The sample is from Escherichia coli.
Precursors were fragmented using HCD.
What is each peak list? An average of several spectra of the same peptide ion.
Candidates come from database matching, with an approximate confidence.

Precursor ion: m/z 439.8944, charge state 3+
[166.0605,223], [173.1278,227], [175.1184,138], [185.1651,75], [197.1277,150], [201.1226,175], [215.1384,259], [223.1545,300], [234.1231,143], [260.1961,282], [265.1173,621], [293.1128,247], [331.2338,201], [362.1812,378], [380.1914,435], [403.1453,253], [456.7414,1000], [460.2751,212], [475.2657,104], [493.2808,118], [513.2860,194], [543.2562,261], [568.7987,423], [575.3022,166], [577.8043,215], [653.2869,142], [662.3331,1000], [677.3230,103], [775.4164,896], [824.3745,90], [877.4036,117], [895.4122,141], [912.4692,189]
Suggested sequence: YEIHISDEALK (99%)
Modified residues: none | Chemical formula: C59H92N14O20 | Calculated mass: 1316.6612 Da | Protein match: Chaperone protein ClpB (clpB, P63284) | Protein positions: 791-801 | Species: Escherichia coli | Residues whose order the peaks leave open: L10-K11
Peak annotations: 173.1278 = int IS-CO, 201.1226 = int IS, 260.1961 = y2, 265.1173 = a2, 293.1128 = b2, 331.2338 = y3, 362.1812 = int EIH-H2O, 380.1914 = int EIH, 403.1453 = int SDEA, 456.7414 = y8 2+, 460.2751 = y4, 493.2808 = int EIHI, 513.2860 = y9 2+, 543.2562 = b4, 568.7987 = y10-H2O 2+, 575.3022 = y5, 577.8043 = y10 2+, 662.3331 = y6, 775.4164 = y7, 912.4692 = y8